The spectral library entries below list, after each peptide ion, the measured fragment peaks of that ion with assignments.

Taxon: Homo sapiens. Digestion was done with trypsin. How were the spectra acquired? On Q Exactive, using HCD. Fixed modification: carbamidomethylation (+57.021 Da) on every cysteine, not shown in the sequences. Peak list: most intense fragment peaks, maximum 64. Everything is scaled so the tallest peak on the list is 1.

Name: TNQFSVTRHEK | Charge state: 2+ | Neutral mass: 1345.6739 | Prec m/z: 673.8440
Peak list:
101.071 | 0.45 Imm-Q
110.071 | 0.24 Imm-H
126.055 | 0.05
129.066 | 0.08
129.102 | 0.71 y1-H2O
130.086 | 0.17 y1-NH3
136.076 | 0.29
147.113 | 0.24 y1
175.119 | 0.36
183.055 | 0.09
183.149 | 0.06
199.071 | 0.07 b2-NH3
208.811 | 0.06
208.823 | 0.07
216.098 | 0.38 b2
233.123 | 0.08
243.108 | 0.10 int. NQ
258.143 | 0.09 y2-H2O
276.155 | 0.08 y2
288.202 | 0.19
299.138 | 0.30
303.886 | 0.06
327.131 | 0.23 b3-NH3
344.156 | 0.33 b3
357.166 | 0.10
413.213 | 0.08 y3
463.292 | 0.08
491.222 | 0.07 b4
497.267 | 0.09
557.786 | 0.27 y9-NH3²⁺
566.298 | 0.26 y9²⁺
569.312 | 0.07 y4
586.791 | 0.05
600.789 | 0.07 b10²⁺
614.806 | 0.09 y10-NH3²⁺
623.320 | 0.15 y10²⁺
624.832 | 0.08
628.802 | 0.21
630.357 | 0.50
652.323 | 0.06
655.335 | 0.06
656.323 | 0.22
664.837 | 0.32 precursor-H2O²⁺
665.331 | 0.34 precursor-NH3²⁺
670.363 | 0.27 y5
710.359 | 0.05
728.365 | 0.18
769.428 | 0.21 y6
823.375 | 0.10
836.404 | 0.26
856.462 | 1.00 y7
875.439 | 0.06
887.493 | 0.06
888.523 | 0.67
934.472 | 0.17 b8
937.948 | 0.54
952.519 | 0.06
1003.529 | 0.93 y8
1019.508 | 0.07
1071.526 | 0.09 b9
1114.557 | 0.14 y9-NH3
1131.584 | 0.23 y9
1218.572 | 0.06
1256.597 | 0.06
How sure: high